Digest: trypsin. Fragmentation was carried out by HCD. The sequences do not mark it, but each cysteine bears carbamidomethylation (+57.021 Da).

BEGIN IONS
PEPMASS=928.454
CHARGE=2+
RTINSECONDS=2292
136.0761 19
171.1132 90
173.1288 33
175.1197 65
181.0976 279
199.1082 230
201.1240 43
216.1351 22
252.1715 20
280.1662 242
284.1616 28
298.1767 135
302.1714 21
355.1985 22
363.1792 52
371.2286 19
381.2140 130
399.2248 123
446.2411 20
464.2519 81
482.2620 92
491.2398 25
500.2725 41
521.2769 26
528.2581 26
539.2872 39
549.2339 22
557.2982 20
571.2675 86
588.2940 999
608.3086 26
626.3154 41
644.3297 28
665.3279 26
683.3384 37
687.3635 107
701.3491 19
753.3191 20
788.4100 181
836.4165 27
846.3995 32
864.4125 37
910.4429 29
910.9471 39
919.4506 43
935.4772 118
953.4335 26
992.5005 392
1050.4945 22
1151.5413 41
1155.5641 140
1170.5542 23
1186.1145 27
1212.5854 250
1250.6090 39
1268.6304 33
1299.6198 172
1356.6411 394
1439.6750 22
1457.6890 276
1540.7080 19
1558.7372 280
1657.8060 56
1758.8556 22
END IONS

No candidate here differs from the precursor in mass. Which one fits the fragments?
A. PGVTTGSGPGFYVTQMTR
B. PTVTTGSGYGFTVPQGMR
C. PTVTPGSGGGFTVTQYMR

Answer: B

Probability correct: 99%
Assigned peaks: imm(Y) 136.0761, a2+ 171.1132, internal TV-CO 173.1288, y1+ 175.1197, b2-H2O+ 181.0976, b2+ 199.1082, internal TV 201.1240, b3-H2O+ 280.1662, internal TVT-H2O 284.1616, b3+ 298.1767, internal TVT 302.1714, y3+ 363.1792, a4+ 371.2286, b4-H2O+ 381.2140, b4+ 399.2248, b5-H2O+ 482.2620, y4+ 491.2398, b5+ 500.2725, b6-H2O+ 539.2872, b6+ 557.2982, y5-NH3+ 571.2675, y5+ 588.2940, b7-H2O+ 626.3154, b7+ 644.3297, b8-H2O+ 683.3384, y6+ 687.3635, b8+ 701.3491, y7+ 788.4100, a9+ 836.4165, b9-H2O+ 846.3995, b9+ 864.4125, p-H2O++ 919.4506, y8+ 935.4772, y9+ 992.5005, b11-H2O+ 1050.4945, b12-H2O+ 1151.5413, y10+ 1155.5641, y11+ 1212.5854, b13-H2O+ 1250.6090, b13+ 1268.6304, y12+ 1299.6198, y13+ 1356.6411, y14-H2O+ 1439.6750, y14+ 1457.6890, y15+ 1558.7372, y16+ 1657.8060, y17+ 1758.8556